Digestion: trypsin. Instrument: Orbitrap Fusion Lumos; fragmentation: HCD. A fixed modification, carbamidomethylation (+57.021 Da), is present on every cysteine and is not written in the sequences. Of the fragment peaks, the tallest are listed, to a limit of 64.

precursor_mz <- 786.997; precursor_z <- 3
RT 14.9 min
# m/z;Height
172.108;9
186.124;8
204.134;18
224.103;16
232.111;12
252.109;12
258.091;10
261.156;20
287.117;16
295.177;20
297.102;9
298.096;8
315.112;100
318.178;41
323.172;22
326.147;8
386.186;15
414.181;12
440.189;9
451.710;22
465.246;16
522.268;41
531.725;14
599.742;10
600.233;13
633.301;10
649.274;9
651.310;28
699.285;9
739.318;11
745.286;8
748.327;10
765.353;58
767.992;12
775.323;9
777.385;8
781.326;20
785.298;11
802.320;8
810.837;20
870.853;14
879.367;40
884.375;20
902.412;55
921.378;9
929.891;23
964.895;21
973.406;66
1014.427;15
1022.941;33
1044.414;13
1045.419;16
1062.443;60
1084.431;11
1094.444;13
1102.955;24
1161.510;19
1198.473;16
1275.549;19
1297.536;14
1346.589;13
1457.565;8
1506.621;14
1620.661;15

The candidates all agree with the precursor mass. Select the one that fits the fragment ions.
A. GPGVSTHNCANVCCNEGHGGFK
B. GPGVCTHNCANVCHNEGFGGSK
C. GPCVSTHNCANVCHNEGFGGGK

C
b and y ions matched: 1 for A, 1 for B and 31 for C.

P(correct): 99%
Fragment annotation: 204.13 y2, 261.16 y3, 318.18 y4, 465.25 y5, 522.27 y6, 651.31 y7, 765.35 y8, 902.41 y9, 451.71 y9++, 1062.44 y10, 531.73 y10++, 1161.51 y11, 1275.55 y12, 1346.59 y13, 1506.62 y14, 1620.66 y15, 810.84 y15++, 879.37 y16++, 929.89 y17++, 973.41 y18++, 1022.94 y19++, 1102.96 y20++, 767.99 y21+++, 315.11 b3, 414.18 b4, 739.32 b7, 1084.43 b10, 1198.47 b11, 599.74 b11++, 1297.54 b12, 649.27 b12++, 1457.57 b13, 186.12 y2-H2O, 633.30 y7-H2O, 748.33 y8-NH3, 1045.42 y10-NH3, 802.32 y15-NH3++, 870.85 y16-NH3++, 921.38 y17-NH3++, 964.90 y18-NH3++, 1014.43 y19-NH3++, 1094.44 y20-NH3++, 297.10 b3-H2O, 287.12 a3, 386.19 a4, 781.33 precursor-NH3+++, 252.11 HN internal, 258.09 PC internal, 298.10 CH internal, 326.15 STH internal, 440.19 STHN internal